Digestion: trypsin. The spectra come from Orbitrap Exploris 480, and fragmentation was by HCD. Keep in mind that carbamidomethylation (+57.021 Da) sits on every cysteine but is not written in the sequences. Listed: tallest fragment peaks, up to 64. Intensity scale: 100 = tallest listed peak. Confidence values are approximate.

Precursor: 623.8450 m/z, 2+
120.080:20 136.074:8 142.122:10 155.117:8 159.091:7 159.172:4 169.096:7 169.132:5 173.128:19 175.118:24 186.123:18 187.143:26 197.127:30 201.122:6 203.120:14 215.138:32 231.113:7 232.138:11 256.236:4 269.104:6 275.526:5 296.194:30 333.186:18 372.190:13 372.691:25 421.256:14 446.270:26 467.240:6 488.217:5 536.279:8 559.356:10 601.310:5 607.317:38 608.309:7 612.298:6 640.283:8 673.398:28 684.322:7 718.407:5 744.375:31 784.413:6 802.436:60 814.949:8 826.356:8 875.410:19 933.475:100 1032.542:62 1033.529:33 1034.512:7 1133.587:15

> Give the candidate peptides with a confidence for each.
LTVMENLLTGR
Confidence: almost certain

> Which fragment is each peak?
y1 = 175.118 | y2 = 232.138 | y3 = 333.186 | y4 = 446.270 | y5 = 559.356 | y6 = 673.398 | y7 = 802.436 | y8 = 933.475 | y8 2+ = 467.240 | y9 = 1032.542 | y10 = 1133.587 | b2 = 215.138 | b2-H2O = 197.127 | b3-H2O = 296.194 | a2 = 187.143 | int TV-CO = 173.128 | int TV = 201.122 | int VM-CO = 203.120 | int VM = 231.113 | int MENL = 488.217

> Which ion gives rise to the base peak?
m/z 933.475: y8, the last 8 residues (MENLLTGR), charge 1+.